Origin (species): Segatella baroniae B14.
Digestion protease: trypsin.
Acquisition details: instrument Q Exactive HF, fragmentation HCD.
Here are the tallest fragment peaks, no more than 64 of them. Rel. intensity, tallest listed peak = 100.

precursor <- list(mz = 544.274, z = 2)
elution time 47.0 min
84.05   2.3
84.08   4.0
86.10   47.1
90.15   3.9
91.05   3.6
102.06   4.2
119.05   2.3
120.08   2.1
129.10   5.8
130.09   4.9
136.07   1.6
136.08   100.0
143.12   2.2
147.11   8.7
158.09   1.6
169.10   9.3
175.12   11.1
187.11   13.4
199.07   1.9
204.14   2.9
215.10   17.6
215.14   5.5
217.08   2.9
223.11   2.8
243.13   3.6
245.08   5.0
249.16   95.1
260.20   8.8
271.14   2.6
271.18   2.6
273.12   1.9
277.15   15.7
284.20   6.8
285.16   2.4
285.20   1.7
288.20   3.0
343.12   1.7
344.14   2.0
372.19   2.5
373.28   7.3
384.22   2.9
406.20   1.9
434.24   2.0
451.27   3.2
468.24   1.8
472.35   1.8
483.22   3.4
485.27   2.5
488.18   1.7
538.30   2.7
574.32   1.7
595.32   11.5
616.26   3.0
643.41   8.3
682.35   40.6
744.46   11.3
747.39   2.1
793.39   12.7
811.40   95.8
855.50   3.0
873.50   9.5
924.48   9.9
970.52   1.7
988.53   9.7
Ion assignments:
175.12: y1
288.20: y2
451.27: y3
538.30: y4
595.32: y5
682.35: y6
811.40: y7
924.48: y8
277.15: b2
406.20: b3
158.09: y1-NH3
271.18: y2-NH3
434.24: y3-NH3
793.39: y7-H2O
249.16: a2
199.07: internal ES-H2O
215.14: internal IE-CO
217.08: internal ES
243.13: internal IE
84.05: Imm-E-H2O
86.10: Imm-L/I
102.06: Imm-E
136.08: Imm-Y
Proposed peptide: YIESGSYLR, high
Modifications: none; Monoisotopic mass: 1086.5346 Da; Explained intensity: 71%; Cleavages seen: 8 of 8; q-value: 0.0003; Organism: Segatella baroniae; Precursor neutral mass: 1086.533 Da
Further peaks fit a co-eluting peptide: VDETGNVLIK, 2+, precursor 544.30. Ions: y1 147.11, b2 215.10, y2 260.20, b3 344.14, y3 373.28, y4 472.35, b6 616.26, y6 643.41, y7 744.46, y8 873.50, y9 988.53